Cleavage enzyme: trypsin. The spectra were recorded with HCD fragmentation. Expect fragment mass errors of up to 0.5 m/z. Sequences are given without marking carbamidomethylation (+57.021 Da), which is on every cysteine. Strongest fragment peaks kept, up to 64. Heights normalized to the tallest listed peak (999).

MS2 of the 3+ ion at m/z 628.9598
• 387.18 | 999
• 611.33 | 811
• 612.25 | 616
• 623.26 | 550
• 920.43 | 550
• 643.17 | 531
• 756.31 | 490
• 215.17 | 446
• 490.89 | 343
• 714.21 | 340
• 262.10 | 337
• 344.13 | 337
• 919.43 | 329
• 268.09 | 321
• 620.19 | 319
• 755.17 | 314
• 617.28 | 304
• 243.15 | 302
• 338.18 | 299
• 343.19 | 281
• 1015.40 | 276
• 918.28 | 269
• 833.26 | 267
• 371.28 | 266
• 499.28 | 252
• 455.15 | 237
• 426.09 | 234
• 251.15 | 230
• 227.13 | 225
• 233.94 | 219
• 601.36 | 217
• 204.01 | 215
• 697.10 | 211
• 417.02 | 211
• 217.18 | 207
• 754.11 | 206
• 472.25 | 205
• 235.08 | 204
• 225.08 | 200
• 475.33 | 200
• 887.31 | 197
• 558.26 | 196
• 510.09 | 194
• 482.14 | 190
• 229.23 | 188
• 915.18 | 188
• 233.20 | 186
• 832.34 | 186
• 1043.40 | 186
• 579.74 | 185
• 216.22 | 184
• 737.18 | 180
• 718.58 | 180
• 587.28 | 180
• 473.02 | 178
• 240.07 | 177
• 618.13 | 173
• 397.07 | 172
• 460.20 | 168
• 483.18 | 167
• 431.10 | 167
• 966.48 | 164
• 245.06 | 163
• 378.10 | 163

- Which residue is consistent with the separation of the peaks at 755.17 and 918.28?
  Spacing 163.11 -> tyrosine (Y), residue mass 163.06.

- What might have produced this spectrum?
  QSYNFNNVYHQTGQGK - 0.99

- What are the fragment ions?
  204.01 (y2) | 371.28 (y4-H2O) | 460.20 (y8^2) | 472.25 (y5-H2O) | 475.33 (b8-H2O^2 or b4-H2O) | 601.36 (y6-NH3) | 697.10 (y12^2) | 754.11 (y13^2) | 755.17 (y7) | 918.28 (y8)